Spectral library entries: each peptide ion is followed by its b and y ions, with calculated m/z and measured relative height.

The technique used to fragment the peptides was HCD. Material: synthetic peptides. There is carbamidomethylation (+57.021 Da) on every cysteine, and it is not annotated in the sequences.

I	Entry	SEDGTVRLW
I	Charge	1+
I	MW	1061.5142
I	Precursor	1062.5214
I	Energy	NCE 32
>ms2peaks
332.109,"2.00" b3
389.130,"2.00" b4
474.282,"3.00" y3
490.178,"3.00" b5
573.351,"3.00" y4
731.420,"100.00" y6
745.348,"20.00" b7
846.447,"16.00" y7
858.432,"7.00" b8

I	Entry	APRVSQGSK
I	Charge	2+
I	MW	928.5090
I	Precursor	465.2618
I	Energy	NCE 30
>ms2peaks
147.113,"93.99" y1
169.097,"4.00" b2
234.145,"42.99" y2
291.166,"35.01" y3
325.198,"16.00" b3
348.693,"5.00" b7 2+
381.217,"6.00" y7 2+
429.743,"39.99" y8 2+
506.257,"17.00" y5
511.299,"22.00" b5
605.325,"17.00" y6
639.357,"40.99" b6
696.379,"89.01" b7
783.411,"100.00" b8

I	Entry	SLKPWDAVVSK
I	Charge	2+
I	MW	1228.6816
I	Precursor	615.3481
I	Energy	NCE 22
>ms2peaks
147.113,"3.00" y1
201.123,"6.00" b2
234.145,"11.00" y2
329.218,"13.00" b3
333.213,"4.00" y3
426.271,"1.00" b4
432.282,"1.00" y4
451.243,"3.00" y8 2+
503.319,"9.00" y5
515.290,"54.00" y9 2+
542.295,"1.00" b10 2+
571.832,"2.00" y10 2+
618.346,"2.00" y6
727.377,"6.00" b6
798.414,"1.00" b7
804.425,"2.00" y7
897.483,"3.00" b8
901.478,"100.00" y8
996.551,"5.00" b9
1029.573,"5.00" y9
1083.583,"3.00" b10

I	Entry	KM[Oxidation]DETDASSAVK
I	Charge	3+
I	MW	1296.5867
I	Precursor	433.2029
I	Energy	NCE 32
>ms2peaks
147.113,"52.98" y1
202.629,"3.00" y4 2+
246.181,"39.99" y2
276.138,"12.00" b2
311.131,"3.00" b5 2+
317.218,"23.00" y3
368.645,"2.00" b6 2+
391.165,"21.00" b3
404.250,"62.99" y4
491.282,"100.00" y5
520.207,"38.99" b4
562.320,"66.02" y6
621.255,"13.00" b5
677.346,"39.99" y7
736.282,"43.99" b6
807.319,"4.00" b7

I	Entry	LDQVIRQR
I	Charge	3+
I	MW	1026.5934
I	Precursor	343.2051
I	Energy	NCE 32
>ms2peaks
175.119,"37.01" y1
229.118,"4.00" b2
230.143,"3.00" y3 2+
286.685,"8.00" y4 2+
303.178,"18.01" y2
336.219,"12.00" y5 2+
400.248,"87.01" y6 2+
427.248,"4.00" b7 2+
457.762,"100.00" y7 2+
459.279,"3.00" y3
572.363,"6.00" y4
671.431,"4.00" y5

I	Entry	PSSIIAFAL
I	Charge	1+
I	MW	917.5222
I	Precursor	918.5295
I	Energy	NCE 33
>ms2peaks
185.092,"20.00" b2
203.139,"6.00" y2
272.124,"71.00" b3
385.208,"100.00" b4
498.292,"37.99" b5
569.329,"38.99" b6
716.398,"12.00" b7

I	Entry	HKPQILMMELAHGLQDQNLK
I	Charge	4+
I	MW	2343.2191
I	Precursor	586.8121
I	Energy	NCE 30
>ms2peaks
147.113,"17.40" y1
260.197,"7.24" y2
266.161,"13.05" b2
302.682,"28.98" b5 2+
359.224,"21.74" b6 2+
374.240,"5.80" y3
424.744,"8.70" b7 2+
477.253,"8.70" b12 3+
490.264,"2.90" b8 2+
491.272,"14.49" b4
496.260,"8.70" b13 3+
502.298,"10.14" y4
526.778,"27.54" y9 2+
554.786,"10.14" b9 2+
562.296,"10.14" y10 2+
604.357,"28.98" b5
611.328,"7.24" b10 2+
617.325,"8.70" y5
618.838,"21.74" y11 2+
646.846,"5.80" b11 2+
683.360,"33.33" y12 2+
717.441,"10.14" b6
736.394,"2.90" y19 3+
745.384,"11.60" y6
748.880,"76.81" y13 2+
800.429,"5.80" b14 2+
814.400,"100.00" y14 2+
848.481,"5.80" b7
858.468,"5.80" y7
870.942,"30.44" y15 2+
915.489,"44.92" y8
921.971,"2.90" b16 2+
927.484,"8.70" y16 2+
986.001,"1.45" b17 2+
1052.548,"23.19" y9
1123.585,"10.14" y10

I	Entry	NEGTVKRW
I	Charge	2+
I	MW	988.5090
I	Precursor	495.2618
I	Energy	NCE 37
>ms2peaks
205.097,"2.00" y1
244.093,"24.00" b2
294.684,"4.00" y4 2+
301.114,"5.00" b3
345.208,"5.00" y5 2+
361.198,"17.00" y2
373.719,"20.00" y6 2+
393.217,"1.00" b7 2+
402.162,"2.00" b4
438.240,"12.00" y7 2+
489.293,"31.01" y3
588.362,"26.00" y4
689.409,"22.00" y5
746.431,"100.00" y6
875.473,"13.00" y7

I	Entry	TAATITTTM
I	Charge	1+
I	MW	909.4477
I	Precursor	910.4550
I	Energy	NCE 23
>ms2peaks
244.129,"8.20" b3
251.106,"9.84" y2
345.177,"45.90" b4
352.154,"6.56" y3
453.201,"39.36" y4
458.261,"100.00" b5
559.309,"85.25" b6
566.285,"29.52" y5
660.356,"55.76" b7
667.333,"26.22" y6
738.370,"21.31" y7
761.404,"54.10" b8

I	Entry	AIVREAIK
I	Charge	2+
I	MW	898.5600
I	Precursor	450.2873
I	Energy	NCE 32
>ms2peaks
147.113,"70.02" y1
185.128,"13.00" b2
260.197,"10.00" y2
320.692,"4.00" b6 2+
331.234,"4.00" y3
358.227,"4.00" y6 2+
414.769,"8.00" y7 2+
440.298,"7.00" b4
569.341,"26.00" b5
616.378,"8.00" y5
640.378,"100.00" b6
715.446,"48.00" y6
753.462,"66.02" b7
828.530,"6.00" y7

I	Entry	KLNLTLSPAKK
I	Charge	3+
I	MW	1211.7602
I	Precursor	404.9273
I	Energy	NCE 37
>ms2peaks
147.113,"27.29" y1
222.152,"34.55" y4 2+
242.186,"7.28" b2
265.668,"7.28" y5 2+
275.208,"63.68" y2
285.684,"3.64" b5 2+
346.245,"38.19" y3
356.229,"36.37" b3
443.298,"100.00" y4
469.313,"29.11" b4
530.330,"40.01" y5
570.361,"23.65" b5
643.414,"9.09" y6
683.445,"5.46" b6
744.461,"1.82" y7

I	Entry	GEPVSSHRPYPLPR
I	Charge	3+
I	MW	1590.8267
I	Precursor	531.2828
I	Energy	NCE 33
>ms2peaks
175.119,"2.00" y1
187.071,"10.00" b2
272.172,"1.00" y2
284.124,"2.00" b3
449.767,"2.00" y7 2+
482.309,"4.00" y4
518.296,"5.00" y8 2+
561.812,"10.00" y9 2+
605.328,"100.00" y10 2+
654.862,"39.99" y11 2+
703.389,"100.00" y12 2+
742.425,"7.00" y6

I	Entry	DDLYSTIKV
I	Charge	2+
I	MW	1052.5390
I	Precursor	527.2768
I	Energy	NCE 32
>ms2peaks
118.086,"8.00" y1
231.061,"75.00" b2
246.181,"87.99" y2
344.145,"50.00" b3
359.265,"17.00" y3
460.313,"16.00" y4
507.209,"11.00" b4
547.345,"89.99" y5
710.408,"100.00" y6
823.492,"29.00" y7
938.519,"2.00" y8

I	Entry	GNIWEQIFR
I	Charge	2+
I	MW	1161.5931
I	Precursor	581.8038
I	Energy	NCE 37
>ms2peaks
172.072,"56.01" b2
175.119,"16.00" y1
285.156,"8.00" b3
322.187,"14.00" y2
435.271,"10.00" y3
471.235,"2.00" b4
563.330,"33.01" y4
692.373,"70.02" y5
878.452,"100.00" y6
991.536,"12.00" y7